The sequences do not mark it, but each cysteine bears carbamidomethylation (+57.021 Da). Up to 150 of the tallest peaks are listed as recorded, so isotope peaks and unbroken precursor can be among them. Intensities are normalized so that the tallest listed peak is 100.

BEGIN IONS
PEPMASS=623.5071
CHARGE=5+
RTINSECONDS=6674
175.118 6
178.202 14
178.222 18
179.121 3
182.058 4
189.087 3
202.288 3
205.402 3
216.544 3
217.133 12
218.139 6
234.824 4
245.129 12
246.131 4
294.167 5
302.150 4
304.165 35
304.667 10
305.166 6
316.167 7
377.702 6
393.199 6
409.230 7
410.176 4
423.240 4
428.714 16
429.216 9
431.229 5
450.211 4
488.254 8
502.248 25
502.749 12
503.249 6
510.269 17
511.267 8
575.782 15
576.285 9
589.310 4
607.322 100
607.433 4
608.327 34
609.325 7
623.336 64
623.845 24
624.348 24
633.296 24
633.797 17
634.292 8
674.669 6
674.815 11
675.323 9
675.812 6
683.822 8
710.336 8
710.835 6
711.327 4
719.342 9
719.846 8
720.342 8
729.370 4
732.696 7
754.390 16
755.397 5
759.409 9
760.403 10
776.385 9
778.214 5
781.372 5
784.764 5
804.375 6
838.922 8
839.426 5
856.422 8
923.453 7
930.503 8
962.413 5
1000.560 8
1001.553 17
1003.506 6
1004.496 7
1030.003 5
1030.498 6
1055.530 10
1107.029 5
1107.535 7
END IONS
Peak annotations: y1 +R 175.118; y3 +TF 423.240; y4 +S 510.269; y5 +P 607.322; y5++ 304.165; y6 +F 754.390; y6++ 377.702; y9 +PGF 1055.530; y15++ 838.922; b2 +HR 294.167; b3 +H 431.229; b7++ 393.199; b8 +A 856.422; b8++ 428.714; b9++ +F 502.248; b10++ +F 575.782; b11++ +D 633.296; b12++ +T 683.822; b13++ +A 719.342; b19++ 1030.003; b21++ +PG 1107.029; y5-H2O 589.310; b12-H2O++ 674.815; b13-H2O++ 710.336; b15-H2O++ 804.375; internal-ST 189.087; internal-FP-CO 217.133; internal-FP 245.129; internal-FPG 302.150; internal-FP iso1 246.131; y5++ iso1 304.667; y5++ iso2 305.166; b8++ iso1 429.216; b9++ iso1 502.749; b9++ iso2 503.249; b10++ iso1 576.285; y5 iso1 608.327; y5 iso2 609.325; b11++ iso1 633.797; b11++ iso2 634.292; b12-H2O++ iso1 675.323; b13-H2O++ iso1 710.835; b13++ iso1 719.846; b13++ iso2 720.342; y6 iso1 755.397; y15++ iso1 839.426; b19++ iso1 1030.498; b21++ iso1 1107.535
Match: HRHPDAAAFFDTASTGKTFPGFFPSTFR, probability 99%
Mods: none; Molecular formula: C145H201N39O39; Precursor error: +1.5 ppm; Explained intensity: 63%; Observed mass: 3112.499 Da; Stretches of unproven order: H1-R2, P4-A7, S14-F19, P20-G21, T26-F27

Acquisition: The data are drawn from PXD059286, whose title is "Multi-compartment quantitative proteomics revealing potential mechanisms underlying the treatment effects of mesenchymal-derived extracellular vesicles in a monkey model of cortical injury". Sample species: Macaca mulatta. Recorded for this sample: material: depleted plasma; health: cortical injury of primary motor cortex; time: 14 days after injury (before second infusion). Digestion enzyme: trypsin. For these measurements the instrument was Orbitrap Fusion Lumos and fragmentation was done by HCD.